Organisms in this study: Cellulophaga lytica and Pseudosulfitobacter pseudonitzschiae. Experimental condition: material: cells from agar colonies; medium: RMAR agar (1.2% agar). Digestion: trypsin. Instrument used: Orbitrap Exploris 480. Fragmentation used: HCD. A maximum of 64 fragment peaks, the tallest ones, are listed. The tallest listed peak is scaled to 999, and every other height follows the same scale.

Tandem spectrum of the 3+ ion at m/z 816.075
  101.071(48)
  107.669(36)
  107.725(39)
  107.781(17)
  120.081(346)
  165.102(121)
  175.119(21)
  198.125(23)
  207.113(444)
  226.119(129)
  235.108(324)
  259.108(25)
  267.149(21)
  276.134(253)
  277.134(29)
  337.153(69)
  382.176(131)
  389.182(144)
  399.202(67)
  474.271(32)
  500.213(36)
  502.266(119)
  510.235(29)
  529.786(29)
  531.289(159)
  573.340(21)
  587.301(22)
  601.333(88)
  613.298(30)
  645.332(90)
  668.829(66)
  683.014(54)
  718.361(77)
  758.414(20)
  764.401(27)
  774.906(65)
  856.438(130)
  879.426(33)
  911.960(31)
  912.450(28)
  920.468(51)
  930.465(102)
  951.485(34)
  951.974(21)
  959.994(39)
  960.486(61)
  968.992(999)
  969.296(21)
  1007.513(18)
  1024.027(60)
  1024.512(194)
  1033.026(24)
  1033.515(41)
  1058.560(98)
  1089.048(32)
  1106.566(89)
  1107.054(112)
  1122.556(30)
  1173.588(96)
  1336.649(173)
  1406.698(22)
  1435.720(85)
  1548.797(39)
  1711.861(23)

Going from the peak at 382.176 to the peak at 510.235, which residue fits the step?
The residue mass of glutamine (Q) is 128.059, which matches the gap of 128.059.

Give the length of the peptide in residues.
21 amino acid residues.

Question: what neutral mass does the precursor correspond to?
Evaluating 3 × (m/z − 1.00728) gives 2445.203 Da.

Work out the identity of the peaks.
175.119 -> y1, 531.289 -> y5, 645.332 -> y6, 758.414 -> y7, 930.465 -> y9, 1058.560 -> y10, 529.786 -> y10^2, 1173.588 -> y11, 587.301 -> y11^2, 1336.649 -> y12, 668.829 -> y12^2, 1435.720 -> y13, 718.361 -> y13^2, 1548.797 -> y14, 774.906 -> y14^2, 1711.861 -> y15, 856.438 -> y15^2, 920.468 -> y16^2, 968.992 -> y17^2, 1033.026 -> y18^2, 1106.566 -> y19^2, 235.108 -> b2, 382.176 -> b3, 510.235 -> b4, 912.450 -> y9-H2O, 911.960 -> y16-NH3^2, 959.994 -> y17-H2O^2, 960.486 -> y17-NH3^2, 1024.512 -> y18-NH3^2, 207.113 -> a2, 198.125 -> QP-CO internal, 226.119 -> QP internal, 276.134 -> FQ internal, 389.182 -> PQY internal, 502.266 -> PQYL internal, 601.333 -> PQYLV internal, 764.401 -> PQYLVY internal, 101.071 -> imm(Q), 120.081 -> imm(F)

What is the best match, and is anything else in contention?
SFFQPQYLVYDKDGLNPTASR
Reliability: 0.99
Also possible: none found

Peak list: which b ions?
b2, b3 and b4.

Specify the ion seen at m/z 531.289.
Ion y5 is the peak at m/z 531.289: the last 5 residues (PTASR), charge 1+.